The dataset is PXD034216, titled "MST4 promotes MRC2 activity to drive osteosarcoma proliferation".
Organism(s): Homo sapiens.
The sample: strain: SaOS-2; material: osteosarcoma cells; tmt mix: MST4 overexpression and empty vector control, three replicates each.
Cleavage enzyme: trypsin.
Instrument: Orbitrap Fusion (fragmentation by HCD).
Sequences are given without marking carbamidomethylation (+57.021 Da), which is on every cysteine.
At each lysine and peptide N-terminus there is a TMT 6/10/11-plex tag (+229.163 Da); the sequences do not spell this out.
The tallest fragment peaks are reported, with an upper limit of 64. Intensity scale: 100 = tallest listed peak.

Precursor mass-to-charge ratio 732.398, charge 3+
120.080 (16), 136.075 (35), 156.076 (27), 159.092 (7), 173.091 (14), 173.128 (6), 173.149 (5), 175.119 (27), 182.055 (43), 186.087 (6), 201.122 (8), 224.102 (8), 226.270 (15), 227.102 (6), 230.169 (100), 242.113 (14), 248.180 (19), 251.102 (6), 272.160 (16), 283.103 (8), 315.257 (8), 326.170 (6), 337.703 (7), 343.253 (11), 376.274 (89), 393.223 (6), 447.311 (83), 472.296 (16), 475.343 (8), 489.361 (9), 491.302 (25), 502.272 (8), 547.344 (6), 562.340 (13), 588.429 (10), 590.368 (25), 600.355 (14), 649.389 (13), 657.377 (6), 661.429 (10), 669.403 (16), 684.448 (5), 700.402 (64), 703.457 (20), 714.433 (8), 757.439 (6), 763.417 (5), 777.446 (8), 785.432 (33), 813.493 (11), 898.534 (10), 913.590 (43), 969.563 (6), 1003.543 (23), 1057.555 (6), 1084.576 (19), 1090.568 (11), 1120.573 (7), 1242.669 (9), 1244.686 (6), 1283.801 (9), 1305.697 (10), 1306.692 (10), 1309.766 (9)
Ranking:
1. ELQGQLADYNMLVDK - 98%
PTMs: only the fixed ones
Share of listed intensity explained: 35%
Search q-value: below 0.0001
Taxon: Homo sapiens
Order not shown by the fragments: E1-L2, L6-A7, Y9-M11
Annotation: y(1) = 376.274 | y(2) = 491.302 | y(3) = 590.368 | y(4) = 703.457 | b(2) = 472.296 | b(3) = 600.355 | b(4) = 657.377 | b(5) = 785.432 | b(7) = 969.563 | b(8) = 1084.576 | a(5) = 757.439 | imm(Y) = 136.075 | tag ion = 230.169